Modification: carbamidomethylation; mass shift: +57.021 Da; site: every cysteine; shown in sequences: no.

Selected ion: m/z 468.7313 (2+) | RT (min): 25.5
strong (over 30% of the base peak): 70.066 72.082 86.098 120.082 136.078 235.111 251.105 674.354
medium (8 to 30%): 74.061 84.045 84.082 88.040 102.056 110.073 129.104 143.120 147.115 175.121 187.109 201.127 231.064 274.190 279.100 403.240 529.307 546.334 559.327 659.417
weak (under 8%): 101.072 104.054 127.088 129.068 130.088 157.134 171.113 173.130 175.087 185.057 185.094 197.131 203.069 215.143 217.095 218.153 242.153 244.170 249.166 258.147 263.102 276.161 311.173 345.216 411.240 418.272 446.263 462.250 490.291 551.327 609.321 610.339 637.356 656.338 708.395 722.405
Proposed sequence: DFDGVEVR
P(correct): 70%
What each peak is: immonium V = 72.082, immonium E-H2O = 84.045, a1 = 88.040, immonium E = 102.056, immonium F = 120.082, y1 = 175.121, a2 = 235.111, y2 = 274.190, y5 = 559.327, y6-H2O = 656.338, y6 = 674.354

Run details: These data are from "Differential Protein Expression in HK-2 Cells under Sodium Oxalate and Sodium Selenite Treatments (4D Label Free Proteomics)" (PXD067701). Biological source: Homo sapiens. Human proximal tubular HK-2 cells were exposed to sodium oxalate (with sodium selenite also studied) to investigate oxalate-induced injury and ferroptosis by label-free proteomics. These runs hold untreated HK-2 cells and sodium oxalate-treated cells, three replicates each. Cleaved with trypsin. Peptides were fragmented with HCD and the spectra were recorded on Q Exactive.